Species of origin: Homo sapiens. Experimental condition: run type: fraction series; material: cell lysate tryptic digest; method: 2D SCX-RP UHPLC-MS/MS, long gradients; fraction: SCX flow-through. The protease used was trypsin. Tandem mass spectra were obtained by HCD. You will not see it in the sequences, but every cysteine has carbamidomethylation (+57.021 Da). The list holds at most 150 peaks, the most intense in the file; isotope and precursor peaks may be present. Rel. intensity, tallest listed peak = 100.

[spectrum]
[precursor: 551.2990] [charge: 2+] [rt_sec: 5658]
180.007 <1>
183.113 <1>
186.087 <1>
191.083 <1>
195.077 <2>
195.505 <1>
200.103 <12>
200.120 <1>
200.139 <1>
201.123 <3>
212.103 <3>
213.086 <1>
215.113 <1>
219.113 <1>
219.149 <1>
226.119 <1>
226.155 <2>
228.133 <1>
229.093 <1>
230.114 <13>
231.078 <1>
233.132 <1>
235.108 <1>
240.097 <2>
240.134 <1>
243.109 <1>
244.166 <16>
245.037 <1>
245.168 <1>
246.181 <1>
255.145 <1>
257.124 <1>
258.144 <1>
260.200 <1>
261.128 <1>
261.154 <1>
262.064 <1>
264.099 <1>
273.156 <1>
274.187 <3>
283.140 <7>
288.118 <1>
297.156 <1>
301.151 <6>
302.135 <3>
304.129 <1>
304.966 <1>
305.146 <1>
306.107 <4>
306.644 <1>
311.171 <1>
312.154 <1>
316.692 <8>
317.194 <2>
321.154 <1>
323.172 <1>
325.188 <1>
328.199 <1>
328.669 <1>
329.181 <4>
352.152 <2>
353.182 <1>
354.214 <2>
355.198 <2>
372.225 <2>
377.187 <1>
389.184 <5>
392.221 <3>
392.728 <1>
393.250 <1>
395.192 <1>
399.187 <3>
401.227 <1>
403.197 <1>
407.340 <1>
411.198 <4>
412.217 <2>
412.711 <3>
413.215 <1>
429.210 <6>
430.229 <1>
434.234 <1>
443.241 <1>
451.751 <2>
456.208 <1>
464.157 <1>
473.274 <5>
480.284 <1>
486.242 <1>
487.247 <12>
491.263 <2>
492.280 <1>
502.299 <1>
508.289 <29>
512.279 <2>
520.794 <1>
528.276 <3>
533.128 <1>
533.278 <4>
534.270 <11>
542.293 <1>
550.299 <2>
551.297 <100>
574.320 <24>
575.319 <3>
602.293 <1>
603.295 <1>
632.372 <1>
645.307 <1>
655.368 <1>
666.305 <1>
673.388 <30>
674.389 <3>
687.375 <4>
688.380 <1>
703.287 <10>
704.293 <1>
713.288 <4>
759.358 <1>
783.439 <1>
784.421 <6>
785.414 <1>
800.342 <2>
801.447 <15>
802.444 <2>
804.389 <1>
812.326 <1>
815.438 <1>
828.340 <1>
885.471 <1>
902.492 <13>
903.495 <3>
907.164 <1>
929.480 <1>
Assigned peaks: {"183.113": "int. VT-H2O", "200.103": "b2", "200.139": "int. QV-CO", "201.123": "int. VT", "212.103": "int. TQ-H2O", "226.119": "int. QP", "226.155": "y2-H2O", "228.133": "int. QV", "230.114": "int. TQ", "244.166": "y2", "245.168": "y2 13C", "273.156": "a3", "283.140": "b3-H2O", "301.151": "b3", "311.171": "int. VTQ-H2O", "329.181": "int. VTQ", "354.214": "y3-H2O", "355.198": "y3-NH3", "372.225": "y3", "392.221": "y7-H2O++", "401.227": "y7++", "411.198": "b4-H2O", "429.210": "b4", "430.229": "int. TQVT", "443.241": "y8-NH3++", "451.751": "y8++", "473.274": "y4", "492.280": "y9-H2O++", "528.276": "b5", "542.293": "p-H2O++", "551.297": "p++", "574.320": "y5", "575.319": "y5 13C", "673.388": "y6", "674.389": "y6 13C", "783.439": "y7-H2O", "784.421": "y7-NH3", "801.447": "y7", "802.444": "y7 13C", "885.471": "y8-NH3", "902.492": "y8", "903.495": "y8 13C"}
Candidate sequences:
1. (+43.01)-GVTQVTTQPK, 99%
Modified residues: carbamylation on the N-terminus | Elemental formula: C46H80N14O17 | Calculated mass: 1100.5826 Da | Error: +0.8 ppm | Backbone bonds with an ion: 7 of 9 | Protein: mRNA-capping enzyme (RNGTT, O60942) | Location: 240-249 | Protein's organism: Homo sapiens | Neutral mass: 1100.583 Da | Residues whose order the peaks leave open: G1-V2, P9-K10